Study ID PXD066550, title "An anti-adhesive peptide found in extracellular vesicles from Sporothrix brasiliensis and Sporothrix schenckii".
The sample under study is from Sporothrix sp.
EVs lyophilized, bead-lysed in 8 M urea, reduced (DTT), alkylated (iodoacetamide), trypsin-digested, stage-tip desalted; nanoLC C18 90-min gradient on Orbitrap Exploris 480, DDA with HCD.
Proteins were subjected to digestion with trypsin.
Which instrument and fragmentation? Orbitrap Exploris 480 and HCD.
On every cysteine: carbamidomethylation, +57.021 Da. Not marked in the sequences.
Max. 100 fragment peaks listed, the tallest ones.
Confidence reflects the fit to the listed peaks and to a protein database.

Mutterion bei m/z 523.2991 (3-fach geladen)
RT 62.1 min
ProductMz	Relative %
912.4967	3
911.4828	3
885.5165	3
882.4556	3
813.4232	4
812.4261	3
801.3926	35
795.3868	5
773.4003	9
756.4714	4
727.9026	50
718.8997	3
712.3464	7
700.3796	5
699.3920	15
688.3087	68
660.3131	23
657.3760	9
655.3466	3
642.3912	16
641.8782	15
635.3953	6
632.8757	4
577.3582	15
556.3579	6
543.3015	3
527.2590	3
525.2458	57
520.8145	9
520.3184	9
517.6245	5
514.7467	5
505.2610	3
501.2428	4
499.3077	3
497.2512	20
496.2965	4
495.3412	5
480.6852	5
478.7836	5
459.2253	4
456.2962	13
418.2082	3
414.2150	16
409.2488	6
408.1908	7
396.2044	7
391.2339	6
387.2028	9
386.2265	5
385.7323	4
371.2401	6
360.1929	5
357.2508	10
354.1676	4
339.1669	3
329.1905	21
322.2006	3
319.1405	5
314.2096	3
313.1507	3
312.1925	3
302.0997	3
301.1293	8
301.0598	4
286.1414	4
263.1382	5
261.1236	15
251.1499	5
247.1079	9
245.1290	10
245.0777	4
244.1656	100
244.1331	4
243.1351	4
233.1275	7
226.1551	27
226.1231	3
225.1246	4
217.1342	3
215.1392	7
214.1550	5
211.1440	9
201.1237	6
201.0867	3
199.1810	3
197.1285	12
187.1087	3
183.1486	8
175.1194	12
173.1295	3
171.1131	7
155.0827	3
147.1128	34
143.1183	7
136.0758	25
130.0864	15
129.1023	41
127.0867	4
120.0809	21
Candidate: LGDEIEIRPGLVTR, 0.99
Modified residues: none
Elemental formula: C68H118N20O22
Mass error: +1.6 ppm
Cleavages seen: 8 of 13
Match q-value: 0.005
Observed mass: 1566.875 Da
Assignments: {"143.1183": "a2", "171.1131": "b2", "175.1194": "y1", "286.1414": "b3", "391.2339": "y7-17(2+)", "456.2962": "y8(2+)", "517.6245": "precursor-17(3+)", "520.8145": "y9(2+)", "577.3582": "y10(2+)", "632.8757": "y11-18(2+)", "641.8782": "y11(2+)", "642.3912": "y6", "699.3920": "y12(2+)", "718.8997": "y13-18(2+)", "727.9026": "y13(2+)"}
Likely interfering peptide: QLELEAELSGKPVR/3 at m/z 523.63, with y3 371.2401, y5 556.3579, y7 756.4714, y8 885.5165